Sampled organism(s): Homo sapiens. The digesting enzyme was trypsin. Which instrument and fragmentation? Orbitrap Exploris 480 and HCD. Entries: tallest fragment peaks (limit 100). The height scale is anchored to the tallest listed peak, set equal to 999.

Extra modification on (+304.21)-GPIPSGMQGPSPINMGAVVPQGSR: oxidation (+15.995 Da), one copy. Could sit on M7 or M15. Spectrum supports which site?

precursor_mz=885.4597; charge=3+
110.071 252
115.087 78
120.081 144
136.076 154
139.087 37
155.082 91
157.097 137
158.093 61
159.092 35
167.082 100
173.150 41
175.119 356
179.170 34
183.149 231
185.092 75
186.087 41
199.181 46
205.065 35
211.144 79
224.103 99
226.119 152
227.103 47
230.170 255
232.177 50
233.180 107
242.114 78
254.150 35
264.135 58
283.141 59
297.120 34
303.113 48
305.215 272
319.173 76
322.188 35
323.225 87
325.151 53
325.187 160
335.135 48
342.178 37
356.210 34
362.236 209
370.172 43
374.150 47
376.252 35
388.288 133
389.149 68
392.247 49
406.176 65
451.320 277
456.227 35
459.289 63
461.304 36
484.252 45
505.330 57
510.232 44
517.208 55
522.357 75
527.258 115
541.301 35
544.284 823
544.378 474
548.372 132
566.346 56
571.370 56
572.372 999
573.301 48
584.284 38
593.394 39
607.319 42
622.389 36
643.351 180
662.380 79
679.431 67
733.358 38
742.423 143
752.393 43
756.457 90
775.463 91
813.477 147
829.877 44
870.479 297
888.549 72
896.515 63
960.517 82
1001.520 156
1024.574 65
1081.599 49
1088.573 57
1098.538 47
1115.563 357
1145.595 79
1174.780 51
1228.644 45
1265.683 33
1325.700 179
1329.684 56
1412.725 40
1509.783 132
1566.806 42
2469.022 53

It sits on M7: (+304.21)-GPIPSGM(+15.99)QGPSPINMGAVVPQGSR. M7, not M15, is consistent with y10 at 1001.520, y11 at 1115.563 and y13 at 1325.700.

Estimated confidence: 99%
Peak annotations:
155.082,GP internal
157.097,PS-CO internal
158.093,y1-NH3
167.082,PS-H2O internal
175.119,y1
183.149,PI-CO internal
185.092,PS internal
186.087,QG internal
205.065,GM(+15.99) internal
211.144,PI internal
224.103,PSG-H2O internal
226.119,PQ internal
242.114,PSG internal
264.135,y5-NH3(2+)
283.141,QGP internal
303.113,NMG internal
305.215,tag ion
319.173,y3
325.187,PIN internal
362.236,b1
370.172,QGPS internal
374.150,NMGA internal
389.149,PSGM(+15.99) internal
456.227,PINM internal
459.289,b2
517.208,PSGM(+15.99)Q internal
527.258,y5-NH3
544.284,y5
544.378,a3
572.372,b3
584.284,PINMGA internal
643.351,y6
742.423,y7
756.457,b5
813.477,b6
870.479,y9
896.515,b7-CH4SO
960.517,b7
1001.520,y10
1024.574,b8-CH4SO
1081.599,b9-CH4SO
1088.573,b8
1115.563,y11
1145.595,b9
1228.644,y12
1265.683,b11-CH4SO
1325.700,y13
1329.684,b11
1412.725,y14
1509.783,y15
1566.806,y16